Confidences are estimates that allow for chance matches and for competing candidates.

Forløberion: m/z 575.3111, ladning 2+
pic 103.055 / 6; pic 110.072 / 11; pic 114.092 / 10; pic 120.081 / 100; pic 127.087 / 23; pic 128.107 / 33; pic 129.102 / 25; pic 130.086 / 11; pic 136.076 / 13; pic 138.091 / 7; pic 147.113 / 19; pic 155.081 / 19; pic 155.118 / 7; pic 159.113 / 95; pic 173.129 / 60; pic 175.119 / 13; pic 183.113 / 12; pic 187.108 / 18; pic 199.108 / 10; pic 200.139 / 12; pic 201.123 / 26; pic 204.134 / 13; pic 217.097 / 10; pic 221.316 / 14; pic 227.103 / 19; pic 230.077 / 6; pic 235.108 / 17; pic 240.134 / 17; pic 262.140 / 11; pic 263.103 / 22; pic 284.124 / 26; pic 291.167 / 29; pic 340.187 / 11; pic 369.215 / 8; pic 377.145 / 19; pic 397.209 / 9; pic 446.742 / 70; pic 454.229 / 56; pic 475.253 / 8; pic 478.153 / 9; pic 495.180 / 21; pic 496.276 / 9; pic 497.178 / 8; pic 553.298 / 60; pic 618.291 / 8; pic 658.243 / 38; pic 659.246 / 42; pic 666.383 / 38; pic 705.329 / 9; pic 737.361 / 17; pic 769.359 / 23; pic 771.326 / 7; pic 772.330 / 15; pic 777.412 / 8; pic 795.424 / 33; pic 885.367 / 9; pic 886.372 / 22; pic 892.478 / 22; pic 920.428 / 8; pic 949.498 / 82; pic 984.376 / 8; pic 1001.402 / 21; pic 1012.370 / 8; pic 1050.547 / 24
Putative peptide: VTGPEIVYSGK
How sure: secure
Monoisotopic mass: 1148.6077 Da; Mass error: -0.1 ppm; Share of listed intensity explained: 53%; Protein's organism: Homo sapiens; Neutral mass: 1148.608 Da; Residues whose order the peaks leave open: none
Assignments: 949.50 (y9), 446.74 (y8^2+), 173.13 (a2), 553.30 (y5), 454.23 (y4), 666.38 (y6), 795.42 (y7), 291.17 (y3), 201.12 (b2), 284.12 (internal-GPE), 129.10 (y1-H2O), 1050.55 (y10), 127.09 (internal-GP-CO), 892.48 (y8), 155.08 (internal-GP), 147.11 (y1), 227.10 (internal-PE), 187.11 (y2-NH3), 240.13 (b3-H2O), 204.13 (y2), 136.08 (Imm-Y), 183.11 (b2-H2O), 340.19 (internal-PEI), 130.09 (y1-NH3), 199.11 (internal-PE-CO), 397.21 (internal-GPEI), 475.25 (y9^2+), 777.41 (y7-H2O)

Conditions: organism=Homo sapiens. Ion dissociation was performed by HCD.